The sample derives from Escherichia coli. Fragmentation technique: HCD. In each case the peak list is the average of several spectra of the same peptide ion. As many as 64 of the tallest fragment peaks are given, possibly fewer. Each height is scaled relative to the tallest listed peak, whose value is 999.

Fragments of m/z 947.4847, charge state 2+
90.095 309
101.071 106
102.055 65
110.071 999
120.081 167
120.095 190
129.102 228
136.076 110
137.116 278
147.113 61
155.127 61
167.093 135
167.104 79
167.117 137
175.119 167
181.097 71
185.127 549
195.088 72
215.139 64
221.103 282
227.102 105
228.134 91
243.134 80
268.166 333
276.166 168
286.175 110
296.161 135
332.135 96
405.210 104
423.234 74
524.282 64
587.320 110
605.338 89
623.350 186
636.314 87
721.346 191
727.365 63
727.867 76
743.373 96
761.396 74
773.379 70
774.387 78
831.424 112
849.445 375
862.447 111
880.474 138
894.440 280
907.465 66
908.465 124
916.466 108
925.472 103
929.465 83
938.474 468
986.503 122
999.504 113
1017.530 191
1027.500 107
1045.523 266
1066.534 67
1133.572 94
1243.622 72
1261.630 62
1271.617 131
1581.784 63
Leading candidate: R[Label:13C(6)15N(4)]FYGVQFHPEVTHTR[Label:13C(6)15N(4)] (almost certain, 99%)
Modified residues: a heavy SILAC label on R1 and a heavy SILAC label on R15; Elemental formula: C74[13C]12H124N18[15N]8O22; Share of listed intensity explained: 56%; Bonds covered: 9 of 14; Protein match: GMP synthase [glutamine-hydrolyzing] (guaA, P04079); Location: 174-188; Taxon: Escherichia coli; Residues whose order the peaks leave open: R1-V5, P9-E10
Annotated peaks: immonium Q (101.071) | immonium E (102.055) | immonium H (110.071) | immonium F (120.081) | immonium Y (136.076) | y1-H2O (167.117) | y1 (185.127) | internal-PE (227.102) | internal-VQ (228.134) | y2-H2O (268.166) | y2 (286.175) | y3 (423.234) | y4 (524.282) | y5-H2O (605.338) | y5 (623.350) | b10++ (636.314) | b12-H2O++ (727.365) | b12-H2O++ isotope (727.867) | b6 (761.396) | y7 (849.445) | a7 (880.474) | b7 (908.465) | parent-H2O++ (938.474) | y8 (986.503) | a8 (1017.530) | b8 (1045.523) | y9 (1133.572) | y10-H2O (1243.622) | y10 (1261.630) | b10 (1271.617)